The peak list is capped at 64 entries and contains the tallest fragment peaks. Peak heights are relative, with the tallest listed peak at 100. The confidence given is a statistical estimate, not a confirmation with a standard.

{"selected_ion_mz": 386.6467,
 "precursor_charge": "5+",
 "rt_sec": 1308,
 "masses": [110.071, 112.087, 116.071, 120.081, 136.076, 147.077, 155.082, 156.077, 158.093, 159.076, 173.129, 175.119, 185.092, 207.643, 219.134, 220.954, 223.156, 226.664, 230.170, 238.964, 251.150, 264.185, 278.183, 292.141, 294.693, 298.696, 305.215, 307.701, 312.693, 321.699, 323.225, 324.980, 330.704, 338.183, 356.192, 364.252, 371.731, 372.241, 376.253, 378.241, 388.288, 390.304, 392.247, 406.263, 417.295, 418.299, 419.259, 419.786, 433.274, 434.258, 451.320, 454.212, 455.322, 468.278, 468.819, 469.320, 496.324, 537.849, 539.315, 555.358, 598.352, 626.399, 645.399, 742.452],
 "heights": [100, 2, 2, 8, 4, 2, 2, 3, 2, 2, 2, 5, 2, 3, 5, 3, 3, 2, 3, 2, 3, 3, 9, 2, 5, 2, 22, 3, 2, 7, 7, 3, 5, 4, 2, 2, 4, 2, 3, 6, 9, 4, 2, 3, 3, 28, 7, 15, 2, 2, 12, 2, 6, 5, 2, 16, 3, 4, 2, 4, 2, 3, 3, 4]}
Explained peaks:
451.320,y1 +K(+304.21)
294.693,y2 2+ +H
645.399,y3 +G
742.452,y4 +P
371.731,y4 2+
406.263,b1 +(+304.21)-T
419.786,b2 2+ +K(+304.21)
469.320,b3 2+ +V
537.849,b4 2+ +H
155.082,PG internal
223.156,HL-CO internal
251.150,HL internal
292.141,PGH internal
110.071,imm H
305.215,whole tag
Peptide call: (+304.21)-TK(+304.21)VHLPGHK(+304.21)
Assignment confidence: high
Not ruled out: nothing close
Taxon: Homo sapiens | Neutral mass: 1928.197 Da

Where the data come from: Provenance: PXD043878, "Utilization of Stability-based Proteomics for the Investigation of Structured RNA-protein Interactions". This one is from Homo sapiens. Recorded for this sample: strain: LNCaP; material: nuclear lysate. The proteins underwent trypsin digestion. Setup: Orbitrap Exploris 480, HCD.